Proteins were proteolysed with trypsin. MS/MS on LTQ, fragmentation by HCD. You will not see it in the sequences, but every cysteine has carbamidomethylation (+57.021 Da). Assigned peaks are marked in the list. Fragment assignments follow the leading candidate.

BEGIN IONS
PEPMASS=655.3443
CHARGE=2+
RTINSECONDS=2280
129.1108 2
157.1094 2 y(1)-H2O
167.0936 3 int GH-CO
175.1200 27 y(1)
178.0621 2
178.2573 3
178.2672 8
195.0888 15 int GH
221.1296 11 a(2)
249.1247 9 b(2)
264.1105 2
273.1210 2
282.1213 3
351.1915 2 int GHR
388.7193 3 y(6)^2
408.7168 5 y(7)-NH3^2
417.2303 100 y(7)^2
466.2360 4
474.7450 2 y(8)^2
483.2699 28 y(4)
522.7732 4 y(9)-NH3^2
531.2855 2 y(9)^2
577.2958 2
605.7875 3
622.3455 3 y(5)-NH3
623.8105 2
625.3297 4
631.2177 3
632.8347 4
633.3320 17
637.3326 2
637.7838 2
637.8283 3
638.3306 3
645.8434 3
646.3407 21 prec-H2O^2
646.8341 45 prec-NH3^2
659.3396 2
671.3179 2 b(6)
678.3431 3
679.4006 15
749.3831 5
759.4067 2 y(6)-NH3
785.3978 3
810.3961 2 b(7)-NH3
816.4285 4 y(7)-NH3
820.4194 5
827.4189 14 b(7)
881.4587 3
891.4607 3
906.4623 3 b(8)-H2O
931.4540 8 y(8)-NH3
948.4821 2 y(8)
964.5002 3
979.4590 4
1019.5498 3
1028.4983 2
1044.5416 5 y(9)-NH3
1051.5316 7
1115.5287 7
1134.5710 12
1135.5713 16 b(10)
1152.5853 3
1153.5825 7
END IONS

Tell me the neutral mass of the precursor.
Applying (m/z − 1.00728) × 2 yields 1308.674 Da.

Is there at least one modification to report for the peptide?
None to report.

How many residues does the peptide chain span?
Residue count: 11.

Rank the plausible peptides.
TFIDGHRPPNR [confident]

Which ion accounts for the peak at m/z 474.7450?
At m/z 474.7450: y(8)^2, corresponding to the last 8 residues (DGHRPPNR), charge 2+.

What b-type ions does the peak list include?
b2, b6, b7 and b10.

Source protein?
Probable D-2-hydroxyacid dehydrogenase protein (RHE_CH00138, Q2KDX3), residues 318 to 328.